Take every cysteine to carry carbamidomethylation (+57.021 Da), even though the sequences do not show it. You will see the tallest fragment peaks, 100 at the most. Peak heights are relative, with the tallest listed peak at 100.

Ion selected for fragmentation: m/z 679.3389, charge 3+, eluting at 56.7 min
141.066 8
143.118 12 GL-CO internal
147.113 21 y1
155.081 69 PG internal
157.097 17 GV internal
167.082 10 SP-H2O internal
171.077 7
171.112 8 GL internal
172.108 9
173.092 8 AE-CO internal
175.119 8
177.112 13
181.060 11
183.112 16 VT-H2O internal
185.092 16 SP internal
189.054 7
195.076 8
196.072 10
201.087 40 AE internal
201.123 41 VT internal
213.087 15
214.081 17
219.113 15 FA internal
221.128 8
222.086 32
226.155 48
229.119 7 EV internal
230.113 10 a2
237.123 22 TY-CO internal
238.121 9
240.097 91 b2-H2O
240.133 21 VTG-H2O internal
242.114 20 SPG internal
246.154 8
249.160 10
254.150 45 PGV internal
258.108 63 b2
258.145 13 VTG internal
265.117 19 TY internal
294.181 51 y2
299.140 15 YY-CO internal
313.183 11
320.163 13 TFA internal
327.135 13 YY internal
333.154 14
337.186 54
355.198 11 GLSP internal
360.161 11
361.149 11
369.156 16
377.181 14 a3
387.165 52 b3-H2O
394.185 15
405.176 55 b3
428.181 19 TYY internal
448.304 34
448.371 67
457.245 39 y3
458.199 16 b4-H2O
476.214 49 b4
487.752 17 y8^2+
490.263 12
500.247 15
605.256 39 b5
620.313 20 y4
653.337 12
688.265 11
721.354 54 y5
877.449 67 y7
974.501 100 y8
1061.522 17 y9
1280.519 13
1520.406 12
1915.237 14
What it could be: {"(ac)-NTFAEVTGLSPGVTYYFK": "99%"}
Modifications: acetylation on the N-terminus | Molecular formula: C96H138N20O29 | Monoisotopic mass: 2034.9939 Da | Bonds covered: 12 of 17 | Source protein: Fibronectin (FN1, P02751) | Position in protein: 959-976 | Taxon: Homo sapiens

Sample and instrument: Biological source: Homo sapiens. Conditions of this sample: health: Merkel cell carcinoma; material: extracellular vesicles (exosomes) from cell culture; strain: MCC13. Enzyme used for proteolysis: trypsin. Tandem mass spectra were obtained by HCD.